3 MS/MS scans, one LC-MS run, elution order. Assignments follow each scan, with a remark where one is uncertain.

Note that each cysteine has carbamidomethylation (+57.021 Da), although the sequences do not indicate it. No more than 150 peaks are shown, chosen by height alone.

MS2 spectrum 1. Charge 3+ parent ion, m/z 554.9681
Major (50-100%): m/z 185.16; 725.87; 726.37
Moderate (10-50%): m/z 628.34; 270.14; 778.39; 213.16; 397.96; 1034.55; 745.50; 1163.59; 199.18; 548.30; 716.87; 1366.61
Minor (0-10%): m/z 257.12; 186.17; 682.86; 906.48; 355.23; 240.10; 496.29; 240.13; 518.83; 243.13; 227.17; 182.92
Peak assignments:
m/z 548.30: y5
m/z 778.39: y7
m/z 906.48: y8
m/z 1034.55: y9
m/z 1163.59: y10
m/z 725.87: y13++
m/z 213.16: b2
m/z 716.87: y13-H2O++
m/z 185.16: a2
m/z 243.13: IE internal
m/z 186.17: a2 M+1
m/z 726.37: y13++ M+1
Sequence: VISSIEQKTEGSEKK (probable)
Calculated mass: 1661.8836 Da; Intensity explained: 65%; Bonds covered: 6 of 14; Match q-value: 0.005

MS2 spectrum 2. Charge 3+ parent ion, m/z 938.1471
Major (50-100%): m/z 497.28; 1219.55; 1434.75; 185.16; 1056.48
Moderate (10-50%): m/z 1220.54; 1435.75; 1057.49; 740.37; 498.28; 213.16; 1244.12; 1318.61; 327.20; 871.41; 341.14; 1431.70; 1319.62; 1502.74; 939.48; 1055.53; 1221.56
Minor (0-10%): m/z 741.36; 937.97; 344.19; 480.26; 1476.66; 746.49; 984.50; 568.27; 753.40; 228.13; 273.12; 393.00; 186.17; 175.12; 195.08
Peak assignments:
m/z 175.12: y1
m/z 497.28: y5
m/z 740.37: y7
m/z 871.41: y8
m/z 1056.48: y10
m/z 1219.55: y11
m/z 1318.61: y12
m/z 1431.70: y13
m/z 1502.74: y14
m/z 213.16: b2
m/z 327.20: b3
m/z 480.26: y5-NH3
m/z 185.16: a2
m/z 228.13: IN internal
m/z 341.14: NPE internal
m/z 186.17: a2 M+1
m/z 498.28: y5 M+1
m/z 1057.49: y10 M+1
m/z 1319.62: y12 M+1
Sequence: VINPENLSESKVALVYGQMNEPPGAR (probable)
Calculated mass: 2811.4225 Da; Intensity explained: 66%; Bonds covered: 11 of 25; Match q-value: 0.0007

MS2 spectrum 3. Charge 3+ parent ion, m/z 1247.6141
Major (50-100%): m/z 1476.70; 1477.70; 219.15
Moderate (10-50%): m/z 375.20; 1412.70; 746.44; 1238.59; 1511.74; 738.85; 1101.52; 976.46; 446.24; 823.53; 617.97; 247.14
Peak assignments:
m/z 1476.70: y13
m/z 738.85: y13++
m/z 1511.74: y28++
m/z 247.14: b2
m/z 375.20: b3
m/z 446.24: b4
m/z 976.46: b10
m/z 219.15: a2
m/z 1477.70: y13 M+1
Sequence: FVQAGSEVSALLGRM(ox)PSAVGYQPTLGTEM(ox)GELQER (possible)

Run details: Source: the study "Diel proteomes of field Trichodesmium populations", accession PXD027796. Hand-picked colonies rinsed in filtered seawater, collected on 0.2 µm filters and flash frozen; SDS protein extraction, tube-gel trypsin digestion; 4 h C18 nanoLC gradient on a Q Exactive HF, MS1 m/z 380-1280, data-dependent acquisition. Sample conditions: organism: Trichodesmium; material: colonies of mixed morphology; setting: open ocean surface, subtropical Atlantic; extract: SDS protein extract, tryptic digest. Digestion enzyme: trypsin. Instrument of acquisition: Q Exactive HF.